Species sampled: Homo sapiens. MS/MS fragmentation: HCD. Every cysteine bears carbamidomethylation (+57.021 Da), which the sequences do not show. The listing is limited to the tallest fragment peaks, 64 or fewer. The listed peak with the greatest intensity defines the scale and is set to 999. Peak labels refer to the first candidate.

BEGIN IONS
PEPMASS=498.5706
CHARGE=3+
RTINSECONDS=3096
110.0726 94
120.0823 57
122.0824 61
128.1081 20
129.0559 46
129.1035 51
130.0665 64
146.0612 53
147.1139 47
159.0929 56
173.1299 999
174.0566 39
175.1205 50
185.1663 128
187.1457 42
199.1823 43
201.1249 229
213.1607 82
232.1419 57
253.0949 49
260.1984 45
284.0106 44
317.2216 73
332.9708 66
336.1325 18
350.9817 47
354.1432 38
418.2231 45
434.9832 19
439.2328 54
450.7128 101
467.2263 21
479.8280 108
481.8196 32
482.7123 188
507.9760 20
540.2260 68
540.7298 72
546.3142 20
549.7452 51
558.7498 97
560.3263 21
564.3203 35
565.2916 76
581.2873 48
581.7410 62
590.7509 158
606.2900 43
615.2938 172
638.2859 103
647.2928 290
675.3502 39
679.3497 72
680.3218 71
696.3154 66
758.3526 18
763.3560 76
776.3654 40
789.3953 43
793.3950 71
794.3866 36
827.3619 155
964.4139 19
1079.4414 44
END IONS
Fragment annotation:
y1	175.1205
y2	232.1419
y3	418.2231
y4	565.2916
y5	680.3218
y6	827.3619
y7	964.4139
y7^2+	482.7123
y8	1079.4414
y8^2+	540.2260
y9^2+	590.7509
y10^2+	647.2928
b2	201.1249
y6-CH4SO	763.3560
y7-CH4SO^2+	450.7128
y9-CH4SO^2+	558.7498
y9-H2O^2+	581.7410
y10-CH4SO^2+	615.2938
y10-H2O^2+	638.2859
a2	173.1299
internal DH	253.0949
internal TDH-H2O	336.1325
internal TDH	354.1432
internal LTDH	467.2263
imm(H)	110.0726
imm(F)	120.0823
imm(W)	159.0929
y8^2+ 13C	540.7298
Top candidate: SLLTDHM(+15.99)DFWGR, probability 99%
Modified residues: oxidation on M7; Formula: C66H96N18O20S; Monoisotopic mass: 1492.6769 Da; Matched intensity: 66%; Backbone bonds with an ion: 10 of 11; Neutral mass: 1492.690 Da